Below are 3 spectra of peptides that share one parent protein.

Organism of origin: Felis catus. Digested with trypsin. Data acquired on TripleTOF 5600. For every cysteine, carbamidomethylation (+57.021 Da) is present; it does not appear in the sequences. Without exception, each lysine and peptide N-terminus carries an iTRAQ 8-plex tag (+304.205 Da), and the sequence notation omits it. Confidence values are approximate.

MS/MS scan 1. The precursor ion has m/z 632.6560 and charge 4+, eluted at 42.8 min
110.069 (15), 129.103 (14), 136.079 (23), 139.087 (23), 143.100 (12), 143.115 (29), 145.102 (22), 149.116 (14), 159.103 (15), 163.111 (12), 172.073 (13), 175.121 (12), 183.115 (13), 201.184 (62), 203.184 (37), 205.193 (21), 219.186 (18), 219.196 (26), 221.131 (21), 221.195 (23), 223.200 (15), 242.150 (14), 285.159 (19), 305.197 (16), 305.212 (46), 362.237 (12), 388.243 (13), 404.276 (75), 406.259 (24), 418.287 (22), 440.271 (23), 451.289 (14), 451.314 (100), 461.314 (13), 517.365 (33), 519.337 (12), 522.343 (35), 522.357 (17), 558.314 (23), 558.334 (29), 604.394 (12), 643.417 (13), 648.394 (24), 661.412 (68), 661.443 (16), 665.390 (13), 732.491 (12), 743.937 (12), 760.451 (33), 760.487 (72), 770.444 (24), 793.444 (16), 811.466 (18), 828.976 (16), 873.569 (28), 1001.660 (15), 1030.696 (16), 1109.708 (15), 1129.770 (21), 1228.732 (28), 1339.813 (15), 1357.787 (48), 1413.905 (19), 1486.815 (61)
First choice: VISGVLQLGNIVFKK (prob. 99%)
Peak assignments: 451.31 y1, 1030.70 y3, 1129.77 y4, 1413.91 y7, 404.28 b1, 517.37 b2, 604.39 b3, 661.41 b4, 760.49 b5, 873.57 b6, 643.42 b4-H2O, 732.49 a5, 305.21 whole tag

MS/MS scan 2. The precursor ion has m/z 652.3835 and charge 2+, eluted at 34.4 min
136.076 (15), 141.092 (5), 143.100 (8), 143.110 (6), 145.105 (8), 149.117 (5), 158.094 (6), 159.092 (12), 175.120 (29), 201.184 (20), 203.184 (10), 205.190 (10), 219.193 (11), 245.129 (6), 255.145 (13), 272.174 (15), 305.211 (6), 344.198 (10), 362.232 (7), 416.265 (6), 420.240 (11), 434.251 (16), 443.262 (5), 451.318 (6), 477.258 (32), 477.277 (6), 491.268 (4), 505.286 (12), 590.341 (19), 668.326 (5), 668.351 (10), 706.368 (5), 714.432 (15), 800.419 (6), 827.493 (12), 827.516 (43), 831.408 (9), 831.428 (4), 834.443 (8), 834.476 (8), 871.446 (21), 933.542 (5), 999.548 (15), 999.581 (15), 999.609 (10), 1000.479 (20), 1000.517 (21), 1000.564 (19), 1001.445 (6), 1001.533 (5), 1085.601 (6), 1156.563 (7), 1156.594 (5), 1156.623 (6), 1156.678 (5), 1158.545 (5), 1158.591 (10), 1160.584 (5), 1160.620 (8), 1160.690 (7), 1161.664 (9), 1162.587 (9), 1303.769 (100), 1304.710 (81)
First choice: GDLPFVVPR (prob. 99%)
Peak assignments: 175.12 y1, 272.17 y2, 714.43 y6, 827.52 y7, 362.23 b1, 477.26 b2, 590.34 b3, 834.48 b5, 933.54 b6, 158.09 y1-NH3, 255.15 y2-NH3, 1303.77 prec, 344.20 int PFV, 305.21 whole tag

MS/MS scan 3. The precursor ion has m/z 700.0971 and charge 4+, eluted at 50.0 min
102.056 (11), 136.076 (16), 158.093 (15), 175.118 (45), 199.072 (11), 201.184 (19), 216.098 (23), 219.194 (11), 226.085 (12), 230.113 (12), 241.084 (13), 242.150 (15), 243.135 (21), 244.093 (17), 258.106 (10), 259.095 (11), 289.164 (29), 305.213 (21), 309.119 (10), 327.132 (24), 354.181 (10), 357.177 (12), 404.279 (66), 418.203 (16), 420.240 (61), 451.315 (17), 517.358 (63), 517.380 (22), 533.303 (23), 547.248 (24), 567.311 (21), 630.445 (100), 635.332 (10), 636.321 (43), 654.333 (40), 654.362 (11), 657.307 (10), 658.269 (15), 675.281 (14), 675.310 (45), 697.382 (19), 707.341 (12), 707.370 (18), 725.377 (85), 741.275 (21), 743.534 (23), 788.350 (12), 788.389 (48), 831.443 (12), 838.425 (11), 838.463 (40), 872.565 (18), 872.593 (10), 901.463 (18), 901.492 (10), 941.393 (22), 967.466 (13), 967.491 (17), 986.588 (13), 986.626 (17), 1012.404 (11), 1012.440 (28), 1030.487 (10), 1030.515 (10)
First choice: DFSALESQLQDTQELLQEENR (prob. 99%)
Peak assignments: 175.12 y1, 289.16 y2, 418.20 y3, 547.25 y4, 675.31 y5, 788.39 y6, 901.46 y7, 1030.52 y8, 420.24 b1, 567.31 b2, 654.33 b3, 725.38 b4, 838.46 b5, 967.49 b6, 158.09 y1-NH3, 657.31 y5-H2O, 658.27 y5-NH3, 636.32 b3-H2O, 707.37 b4-H2O, 697.38 a4, 216.10 int SQ, 230.11 int TQ, 242.15 int QL, 243.14 int LE, 244.09 int QD, 357.18 int LQD, 102.06 Imm-E, 305.21 whole tag

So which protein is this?
Myosin-9 (MYH9, A0ABI7YXZ1).